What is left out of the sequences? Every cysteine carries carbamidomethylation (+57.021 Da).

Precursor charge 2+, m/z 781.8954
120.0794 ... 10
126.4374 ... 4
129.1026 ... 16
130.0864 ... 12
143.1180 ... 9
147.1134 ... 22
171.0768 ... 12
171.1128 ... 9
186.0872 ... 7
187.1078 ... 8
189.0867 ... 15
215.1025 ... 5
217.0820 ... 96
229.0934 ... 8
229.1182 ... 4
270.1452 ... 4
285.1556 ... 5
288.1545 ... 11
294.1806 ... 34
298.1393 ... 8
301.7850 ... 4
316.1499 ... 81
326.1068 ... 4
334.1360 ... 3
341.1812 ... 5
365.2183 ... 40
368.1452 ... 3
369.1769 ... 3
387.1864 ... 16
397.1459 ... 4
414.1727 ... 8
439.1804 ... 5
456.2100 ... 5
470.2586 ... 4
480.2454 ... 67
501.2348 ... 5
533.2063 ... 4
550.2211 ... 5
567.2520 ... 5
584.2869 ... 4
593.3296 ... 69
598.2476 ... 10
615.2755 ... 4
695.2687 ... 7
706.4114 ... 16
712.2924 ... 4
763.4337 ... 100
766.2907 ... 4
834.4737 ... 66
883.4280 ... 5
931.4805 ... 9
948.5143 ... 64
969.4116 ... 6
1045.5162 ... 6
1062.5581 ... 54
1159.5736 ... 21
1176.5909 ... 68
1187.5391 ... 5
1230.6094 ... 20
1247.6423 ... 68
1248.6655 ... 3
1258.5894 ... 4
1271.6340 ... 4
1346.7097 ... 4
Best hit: TDVANNNAGIIDAFK
Estimated probability: 99%
Mods: none; Molecular formula: C67H107N19O24; Calculated mass: 1561.7736 Da; Error: +1.7 ppm; Protein match: FAD-binding PCMH-type domain-containing protein (SMACR_03171, A0A8S9A6Z9); Protein's organism: Sordaria macrospora
Peak identities: 147.11: y1; 294.18: y2; 365.22: y3; 480.25: y4; 593.33: y5; 706.41: y6; 763.43: y7; 834.47: y8; 948.51: y9; 1062.56: y10; 1176.59: y11; 1247.64: y12; 1346.71: y13; 217.08: b2; 316.15: b3; 387.19: b4; 501.23: b5; 615.28: b6; 129.10: y1-18; 130.09: y1-17; 931.48: y9-17; 1159.57: y11-17; 1230.61: y12-17; 298.14: b3-18; 369.18: b4-18; 598.25: b6-17; 712.29: b7-17; 189.09: a2; 288.15: a3; 143.12: internal-VA-28; 171.11: internal-VA; 186.09: internal-AN; 187.11: internal-DV-28; 215.10: internal-DV; 229.09: internal-NN; 229.12: internal-ID; 285.16: internal-VAN; 414.17: internal-ANNN; 120.08: Imm-F

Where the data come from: Source organism: Sordaria macrospora. Recorded for this sample: strain: R19027 (wild type); genotype: wild type; genome: PRJNA391581; material: mycelium; time: 7 days; medium: BMM liquid medium; method: trypsin digestion, pH 8. Digestion of the proteins employed trypsin.